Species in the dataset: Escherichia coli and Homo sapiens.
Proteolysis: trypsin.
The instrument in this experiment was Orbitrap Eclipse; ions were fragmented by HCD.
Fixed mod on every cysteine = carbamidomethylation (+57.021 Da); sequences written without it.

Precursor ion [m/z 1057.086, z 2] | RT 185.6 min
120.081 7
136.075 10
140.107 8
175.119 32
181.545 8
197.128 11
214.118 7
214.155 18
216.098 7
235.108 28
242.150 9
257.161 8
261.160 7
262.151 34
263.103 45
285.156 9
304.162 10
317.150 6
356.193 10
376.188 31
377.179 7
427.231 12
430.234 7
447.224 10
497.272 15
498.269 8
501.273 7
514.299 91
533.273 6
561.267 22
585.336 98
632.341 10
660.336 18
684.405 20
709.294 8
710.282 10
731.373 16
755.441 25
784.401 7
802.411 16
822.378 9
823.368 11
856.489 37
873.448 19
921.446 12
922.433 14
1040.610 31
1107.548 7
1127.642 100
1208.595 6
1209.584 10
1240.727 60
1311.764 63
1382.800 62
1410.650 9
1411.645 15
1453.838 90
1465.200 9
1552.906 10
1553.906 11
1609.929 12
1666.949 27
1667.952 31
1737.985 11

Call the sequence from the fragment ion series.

A neutral mass of 2112.157 Da follows from the precursor at m/z 1057.086 with charge 2+.

y ions in order from the C-terminus, measured from water plus a proton (19.018):
y1 175.119: +156.101 = R
y2 304.162: +129.043 = E
y4 514.299: +210.137 = a gap consistent with L/I + P
y5 585.336: +71.037 = A
y6 684.405: +99.069 = V
y7 755.441: +71.036 = A
y8 856.489: +101.048 = T
y? 1040.610: +184.121 = a gap consistent with A + L/I
y? 1127.642: +87.032 = S
y? 1240.727: +113.085 = L/I
y? 1311.764: +71.037 = A
y? 1382.800: +71.036 = A
y? 1453.838: +71.038 = A
y? 1552.906: +99.068 = V
y? 1609.929: +57.023 = G
y? 1666.949: +57.020 = G
y? 1737.985: +71.036 = A
Subtract the last y ion from the whole peptide (MH+): 375.18 = an unresolved gap

For the b series, read from the N-terminus and start from a proton (1.007):
b2 263.103: +262.096 = a gap consistent with D + F, or M + M
b3 376.188: +113.085 = L/I
b4 447.224: +71.036 = A
b? 561.267: +114.043 = a gap consistent with N, or G + G
b? 660.336: +99.069 = V
b? 731.373: +71.037 = A
b? 802.411: +71.038 = A
b? 873.448: +71.037 = A

Combined: <262.096>LAGGVAAALS<184.121>TAVA<210.137>ER. These steps give only the mass of each gap. L = Leu or Ile.

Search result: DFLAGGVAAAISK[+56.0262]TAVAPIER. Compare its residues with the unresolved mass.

262.096 Da is DF, whose residues add up to 262.095.
184.121 Da is K[+56.0262], whose residues add up to 184.121.
210.137 Da is PI, whose residues add up to 210.137.
The peptide's calculated mass is 2112.158 Da.

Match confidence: strong
Peak labels:
F immonium 120.081
y1 175.119
int(GGV) 214.118
a2 235.108
int(LAG) 242.150
int(FL) 261.160
b2 263.103
int(AGGV) 285.156
y2 304.162
b3 376.188
b4 447.224
y4-NH3 497.272
y4 514.299
a6 533.273
b6 561.267
y5 585.336
a7 632.341
b7 660.336
y6 684.405
b8 731.373
y7 755.441
b9-H2O 784.401
b9 802.411
y8 856.489
b10 873.448
y9 1040.610
y10 1127.642
y11 1240.727
y12 1311.764
y13 1382.800
y14 1453.838
y15 1552.906
y15 isotope 1553.906
y16 1609.929
y17 1666.949
y17 isotope 1667.952
y18 1737.985